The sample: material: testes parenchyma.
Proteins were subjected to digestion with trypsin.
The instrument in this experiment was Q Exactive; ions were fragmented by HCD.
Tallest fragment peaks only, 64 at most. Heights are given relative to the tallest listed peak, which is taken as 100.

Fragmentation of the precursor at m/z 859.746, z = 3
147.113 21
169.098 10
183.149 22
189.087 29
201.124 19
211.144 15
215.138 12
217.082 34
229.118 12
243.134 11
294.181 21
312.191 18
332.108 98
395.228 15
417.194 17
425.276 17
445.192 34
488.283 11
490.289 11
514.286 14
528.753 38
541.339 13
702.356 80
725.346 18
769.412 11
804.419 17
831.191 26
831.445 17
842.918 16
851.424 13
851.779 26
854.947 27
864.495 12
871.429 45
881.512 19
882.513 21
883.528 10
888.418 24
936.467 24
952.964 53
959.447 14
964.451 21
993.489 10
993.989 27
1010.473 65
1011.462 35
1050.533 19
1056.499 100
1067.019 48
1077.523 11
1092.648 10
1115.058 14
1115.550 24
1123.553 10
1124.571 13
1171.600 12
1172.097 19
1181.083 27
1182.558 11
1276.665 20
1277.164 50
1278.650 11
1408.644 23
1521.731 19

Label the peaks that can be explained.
{"y1": 147.113, "y2": 294.181, "y3": 395.228, "y6": 725.346, "y8": 959.447, "y9": 1056.499, "y9(2+)": 528.753, "y14(2+)": 842.918, "y15(2+)": 871.429, "y16(2+)": 952.964, "y17(2+)": 1010.473, "y18(2+)": 1067.019, "y19(2+)": 1123.553, "y20(2+)": 1181.083, "b2": 217.082, "b3": 332.108, "b4": 445.192, "b12": 1408.644, "b13": 1521.731, "a2": 189.087, "int PA": 169.098, "int IP-CO": 183.149, "int DL-CO": 201.124, "int IP": 211.144, "int DL": 229.118}

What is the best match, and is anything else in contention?
SEDLLDYGPFRDIPAYSQDTFK
Estimated probability: 0.99

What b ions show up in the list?
b2, b3, b4, b12 and b13.